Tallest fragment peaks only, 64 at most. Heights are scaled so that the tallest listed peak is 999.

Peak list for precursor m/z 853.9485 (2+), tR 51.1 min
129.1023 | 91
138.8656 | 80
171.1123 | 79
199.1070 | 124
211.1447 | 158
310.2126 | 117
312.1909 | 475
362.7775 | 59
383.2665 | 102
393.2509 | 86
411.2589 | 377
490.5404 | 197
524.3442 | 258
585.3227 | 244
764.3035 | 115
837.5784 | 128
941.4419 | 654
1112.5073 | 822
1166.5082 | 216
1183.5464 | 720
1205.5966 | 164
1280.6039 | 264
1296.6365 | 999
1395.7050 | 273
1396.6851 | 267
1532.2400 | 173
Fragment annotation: 941.4419 -> y8, 1112.5073 -> y10 +GN, 1183.5464 -> y11 +A, 1296.6365 -> y12 +I, 1395.7050 -> y13 +V, 199.1070 -> b2 +TP, 312.1909 -> b3 +L, 411.2589 -> b4 +V, 524.3442 -> b5 +I, 1166.5082 -> y11-NH3, 393.2509 -> b4-H2O, 171.1123 -> a2, 383.2665 -> a4, 211.1447 -> internal PL, 310.2126 -> internal PLV
Proposed peptide: TPLVIAGNPAYRSFSN
Conf.: strong
Lower-ranked matches: none
Modified residues: none | Elemental formula: C77H119N21O23 | Mass error: +2.2 ppm | Matched intensity: 75% | Cleavages seen: 6 of 15 | Protein: Interleukin-4 receptor subunit alpha (IL4R, P24394) | Residues: 487-502 | Precursor neutral mass: 1705.882 Da | Order not shown by the fragments: T1-P2, G7-N8, P9-N16

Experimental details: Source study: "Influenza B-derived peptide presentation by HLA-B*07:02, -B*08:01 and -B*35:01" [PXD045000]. Source species: Homo sapiens. Recorded for this sample: strain: C1R.B*07:02; material: B-lymphoblastoid cells; genotype: transfected with HLA-B*07:02; treatment: uninfected; extract: HLA class I peptides immunopurified with W6/32 antibody; fraction: pool 9. Prep note: protease digestion skipped. The instrument was Q Exactive.